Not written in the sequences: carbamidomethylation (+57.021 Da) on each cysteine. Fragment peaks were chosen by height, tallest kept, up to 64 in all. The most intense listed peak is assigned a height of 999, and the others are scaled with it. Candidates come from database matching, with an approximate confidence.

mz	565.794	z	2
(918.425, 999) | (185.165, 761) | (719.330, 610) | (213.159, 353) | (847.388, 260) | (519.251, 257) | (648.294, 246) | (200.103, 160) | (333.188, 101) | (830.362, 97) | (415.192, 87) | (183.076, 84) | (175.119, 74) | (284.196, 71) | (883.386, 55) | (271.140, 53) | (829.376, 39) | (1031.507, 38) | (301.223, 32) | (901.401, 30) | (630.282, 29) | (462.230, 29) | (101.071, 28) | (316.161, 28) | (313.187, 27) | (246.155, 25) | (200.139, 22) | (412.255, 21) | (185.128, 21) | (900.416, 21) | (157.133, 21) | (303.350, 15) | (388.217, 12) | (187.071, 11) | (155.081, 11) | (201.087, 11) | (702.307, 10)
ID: no reliable match
Precursor neutral mass: 1129.573 Da

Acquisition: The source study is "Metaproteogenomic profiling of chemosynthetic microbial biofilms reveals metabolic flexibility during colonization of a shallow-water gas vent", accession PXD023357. The sample: organism: microbial mat metagenome (Epsilon- and Gammaproteobacteria); material: filamentous microbial biofilm; setting: shallow-water marine gas vent, about 3 m depth; extract: total protein, Laemmli buffer and urea, in-gel trypsin digest; method: label-free nanoLC-MS/MS, C18, Q Exactive HF, data-dependent acquisition. Proteolysis: trypsin.